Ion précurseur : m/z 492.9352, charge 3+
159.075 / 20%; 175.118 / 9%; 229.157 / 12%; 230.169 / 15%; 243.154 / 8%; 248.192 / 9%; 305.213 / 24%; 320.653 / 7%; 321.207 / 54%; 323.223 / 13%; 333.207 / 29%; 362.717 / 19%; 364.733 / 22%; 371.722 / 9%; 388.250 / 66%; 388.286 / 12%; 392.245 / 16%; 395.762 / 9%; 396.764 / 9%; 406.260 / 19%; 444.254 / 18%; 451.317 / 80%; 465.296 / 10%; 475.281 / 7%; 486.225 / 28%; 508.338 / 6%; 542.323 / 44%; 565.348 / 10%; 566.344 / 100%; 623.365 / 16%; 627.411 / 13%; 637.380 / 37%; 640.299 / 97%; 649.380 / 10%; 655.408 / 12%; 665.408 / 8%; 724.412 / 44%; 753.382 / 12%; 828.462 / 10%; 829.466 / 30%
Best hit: (tmtpro)-T(ph)PGLSADK(tmtpro)
Conf.: secure
Formula: C49[13C]14H108N11[15N]4O22P
Monoisotopic mass: 1475.7882 Da
Bonds covered: 6 of 7
Neutral mass: 1475.784 Da
Order not fixed by the main ion series: P2-G3
Ions assigned:
159.075	int. SA
305.213	whole tag
451.317	y1
486.225	b1
542.323	b3-H3PO4
566.344	y2
637.380	y3
640.299	b3
655.408	b4-H3PO4
724.412	y4
753.382	b4

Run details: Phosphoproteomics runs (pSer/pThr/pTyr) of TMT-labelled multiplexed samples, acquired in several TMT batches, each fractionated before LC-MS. TMT-labelled peptides enriched for phosphopeptides (pS/pT/pY), fractionated, analysed by LC-MS with a 180 min gradient. Experimental condition: fraction: 5. Enzymatic digestion was performed using trypsin. The fragmentation method was HCD.